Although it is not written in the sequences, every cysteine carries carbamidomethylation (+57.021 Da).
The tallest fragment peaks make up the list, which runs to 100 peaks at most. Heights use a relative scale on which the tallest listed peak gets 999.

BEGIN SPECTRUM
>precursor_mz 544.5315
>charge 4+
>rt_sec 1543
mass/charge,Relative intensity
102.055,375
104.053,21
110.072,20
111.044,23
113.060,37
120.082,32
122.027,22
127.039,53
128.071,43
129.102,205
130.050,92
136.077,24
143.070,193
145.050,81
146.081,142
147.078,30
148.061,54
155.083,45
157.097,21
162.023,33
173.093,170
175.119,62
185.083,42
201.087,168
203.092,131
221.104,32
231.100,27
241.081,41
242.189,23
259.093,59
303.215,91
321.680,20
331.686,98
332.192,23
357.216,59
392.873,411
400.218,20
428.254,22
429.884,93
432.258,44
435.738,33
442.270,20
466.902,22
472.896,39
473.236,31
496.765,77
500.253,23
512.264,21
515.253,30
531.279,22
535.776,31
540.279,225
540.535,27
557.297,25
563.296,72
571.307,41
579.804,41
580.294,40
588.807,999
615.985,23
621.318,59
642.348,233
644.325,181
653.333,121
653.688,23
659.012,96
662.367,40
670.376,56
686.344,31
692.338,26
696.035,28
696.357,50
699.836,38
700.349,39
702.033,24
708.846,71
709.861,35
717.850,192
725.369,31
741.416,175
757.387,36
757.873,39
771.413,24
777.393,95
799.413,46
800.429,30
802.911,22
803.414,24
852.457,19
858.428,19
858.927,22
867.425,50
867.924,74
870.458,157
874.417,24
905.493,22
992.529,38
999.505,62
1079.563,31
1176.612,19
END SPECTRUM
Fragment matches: 588.807 y10++, 392.873 y10+++, 102.055 immonium E, 642.348 b6, 540.279 y9++, 717.850 y12++, 644.325 y11-H2O++, 741.416 b7, 173.093 a2, 201.087 b2, 870.458 b8, 653.333 y11++, 331.686 y5++, 659.012 y17+++, 777.393 y6, 303.215 y2, 496.765 y8++, 867.924 y15++ iso1, 563.296 y4, 708.846 y12-H2O++, 175.119 y1, 999.505 b9, 621.318 y16+++, 259.093 internal EE, 867.425 y15++, 432.258 y3, 579.804 y10-H2O++, 241.081 internal EE-H2O, 571.307 b5, 662.367 y5, 580.294 y10-NH3++, 992.529 y8, 757.387 b14++, 435.738 b8++, 1079.563 y9, 231.100 internal EE-CO, 702.033 y18+++, 803.414 y14++ iso1, 500.253 b9++, 242.189 internal LK, 905.493 y7, 858.927 y15-H2O++ iso1, 466.902 b13+++, 531.279 y9-H2O++, 428.254 internal KEAV, 802.911 y14++, 104.053 immonium M, 442.270 b4, 400.218 internal PSSK, 321.680 b6++, 852.457 b8-H2O, 1176.612 y10, 858.428 y15-H2O++
Suggested sequence: AELKEAVEEPSSKDVMEKR
Confidence in the match: 0.99
Other possibilities: none
Modifications: none
Theoretical neutral mass: 2174.0889 Da
Intensity explained: 69%
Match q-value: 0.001
Protein: Chromogranin-A (CHGA, P10645)
Taxon: Homo sapiens
Order not shown by the fragments: none

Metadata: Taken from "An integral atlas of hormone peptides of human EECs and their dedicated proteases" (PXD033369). Sample origin: Homo sapiens. The sample: genotype: CPE knockout. Digestion protocol: none (no protease). Spectra were acquired on Orbitrap Exploris 480.